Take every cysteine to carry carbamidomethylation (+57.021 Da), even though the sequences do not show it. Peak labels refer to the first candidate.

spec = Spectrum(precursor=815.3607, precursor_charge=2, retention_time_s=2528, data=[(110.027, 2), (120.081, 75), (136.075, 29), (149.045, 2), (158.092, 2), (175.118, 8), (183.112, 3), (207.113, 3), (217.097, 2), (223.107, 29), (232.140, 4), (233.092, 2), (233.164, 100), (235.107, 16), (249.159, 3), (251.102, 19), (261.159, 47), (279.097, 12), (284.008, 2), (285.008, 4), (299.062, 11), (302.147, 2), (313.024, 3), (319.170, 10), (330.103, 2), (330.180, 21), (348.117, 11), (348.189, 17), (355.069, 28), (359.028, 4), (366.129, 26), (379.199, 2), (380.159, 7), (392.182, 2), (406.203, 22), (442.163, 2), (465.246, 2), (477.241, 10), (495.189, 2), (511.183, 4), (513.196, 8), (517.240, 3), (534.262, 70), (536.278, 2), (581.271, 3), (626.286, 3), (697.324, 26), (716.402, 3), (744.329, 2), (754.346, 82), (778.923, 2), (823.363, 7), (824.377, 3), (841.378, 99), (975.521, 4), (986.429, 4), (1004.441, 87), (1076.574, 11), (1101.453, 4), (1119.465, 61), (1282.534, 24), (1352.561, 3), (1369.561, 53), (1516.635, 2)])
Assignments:
| m/z | ion |
|---|---|
| 120.081 | F immonium |
| 136.075 | Y immonium |
| 158.092 | y1-NH3 |
| 175.118 | y1 |
| 207.113 | internal FS-CO |
| 217.097 | internal FS-H2O |
| 223.107 | internal SY-CO |
| 232.140 | y2 |
| 233.092 | internal SY-H2O |
| 233.164 | a2 |
| 235.107 | internal FS |
| 251.102 | internal SY |
| 261.159 | b2 |
| 279.097 | internal YD |
| 302.147 | y3-NH3 |
| 319.170 | y3 |
| 330.180 | b3-H2O |
| 348.117 | internal SYD-H2O |
| 348.189 | b3 |
| 366.129 | internal SYD |
| 406.203 | y4 |
| 442.163 | internal YDY |
| 477.241 | y5 |
| 513.196 | internal FSYD |
| 517.240 | y6-NH3 |
| 534.262 | y6 |
| 626.286 | b5 |
| 697.324 | y7 |
| 754.346 | y8 |
| 823.363 | y9-H2O |
| 841.378 | y9 |
| 986.429 | y10-H2O |
| 1004.441 | y10 |
| 1101.453 | y11-H2O |
| 1119.465 | y11 |
| 1282.534 | y12 |
| 1369.561 | y13 |
| 1516.635 | y14 |
Interpretation: IFSYDYSGYGASSGR
Posterior probability: 99%
Runners-up: none close
Modified residues: none
Formula: C73H100N18O25
Theoretical neutral mass: 1628.7107 Da
Error: -2.4 ppm
Intensity explained: 90%
Protein match: Alpha/beta hydrolase domain-containing protein 17A (ABHD17A, Q96GS6)
Taxon: Homo sapiens
Precursor neutral mass: 1628.707 Da
Order taken from the database: none

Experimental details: organism=Homo sapiens. Fragmentation mode: HCD.